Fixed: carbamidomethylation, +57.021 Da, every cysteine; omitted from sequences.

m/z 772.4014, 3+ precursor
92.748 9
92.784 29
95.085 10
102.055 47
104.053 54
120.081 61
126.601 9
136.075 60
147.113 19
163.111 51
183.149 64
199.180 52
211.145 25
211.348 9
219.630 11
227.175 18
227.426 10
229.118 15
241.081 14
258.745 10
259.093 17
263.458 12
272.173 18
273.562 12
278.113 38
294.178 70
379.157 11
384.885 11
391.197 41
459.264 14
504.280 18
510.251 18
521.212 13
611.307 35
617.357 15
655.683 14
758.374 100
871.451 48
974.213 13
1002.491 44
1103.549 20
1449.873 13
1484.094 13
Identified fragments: [(147.11, "y1 +K"), (294.18, "y2 +F"), (510.25, "y4 +TD"), (611.31, "y5 +T"), (758.37, "y6 +F"), (871.45, "y7 +L"), (1002.49, "y8 +M"), (227.18, "b2 +LI"), (504.28, "b4 +YN"), (617.36, "b5 +I"), (1103.55, "b9"), (391.20, "y3-H2O"), (199.18, "a2"), (183.15, "internal PL-CO"), (211.15, "internal PL"), (229.12, "internal VE"), (241.08, "internal EE-H2O"), (259.09, "internal EE"), (278.11, "internal YN"), (102.06, "imm. E"), (104.05, "imm. M"), (120.08, "imm. F"), (136.08, "imm. Y")]
Ranking: {"LIYNIVEEEPLMLFTTDFK": "99%"}
PTMs: none; Precursor error: +0.7 ppm; Intensity explained: 75%; Source protein: Protocadherin Fat 2 (FAT2, Q9NYQ8); Position in protein: 2203-2221; Protein's organism: Homo sapiens; Residues whose order the peaks leave open: Y3-N4, V6-E9, P10-L11, T16-D17

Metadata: The material is from Homo sapiens. Proteolysis was carried out with trypsin. Peptide fragmentation: HCD.